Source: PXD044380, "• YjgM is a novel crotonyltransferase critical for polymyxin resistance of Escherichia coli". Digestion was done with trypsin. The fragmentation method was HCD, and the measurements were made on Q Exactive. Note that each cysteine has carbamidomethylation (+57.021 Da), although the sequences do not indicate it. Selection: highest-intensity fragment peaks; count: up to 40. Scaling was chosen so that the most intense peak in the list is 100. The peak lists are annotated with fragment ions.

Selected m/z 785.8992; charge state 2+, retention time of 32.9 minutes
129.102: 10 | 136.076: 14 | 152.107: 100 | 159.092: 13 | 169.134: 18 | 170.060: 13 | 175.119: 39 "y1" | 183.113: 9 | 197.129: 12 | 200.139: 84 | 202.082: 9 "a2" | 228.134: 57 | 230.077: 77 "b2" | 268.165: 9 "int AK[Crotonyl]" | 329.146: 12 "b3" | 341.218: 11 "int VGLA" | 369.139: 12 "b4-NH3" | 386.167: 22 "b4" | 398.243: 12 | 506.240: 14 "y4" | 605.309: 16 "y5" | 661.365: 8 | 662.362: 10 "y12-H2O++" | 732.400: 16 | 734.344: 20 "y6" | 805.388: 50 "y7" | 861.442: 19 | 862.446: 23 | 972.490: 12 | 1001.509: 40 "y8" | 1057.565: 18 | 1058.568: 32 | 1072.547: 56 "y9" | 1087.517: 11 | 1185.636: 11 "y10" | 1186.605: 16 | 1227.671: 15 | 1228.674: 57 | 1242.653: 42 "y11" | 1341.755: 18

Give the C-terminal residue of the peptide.
R, that is, arginine.

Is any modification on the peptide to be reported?
Yes, list crotonylation on K7.

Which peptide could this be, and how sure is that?
DNVGLAK[Crotonyl]AEVMAER
Probability correct: 0.99
Next best: none

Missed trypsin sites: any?
No, none.

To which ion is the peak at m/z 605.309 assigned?
m/z 605.309 = y5; the last 5 residues (VMAER), charge 1+.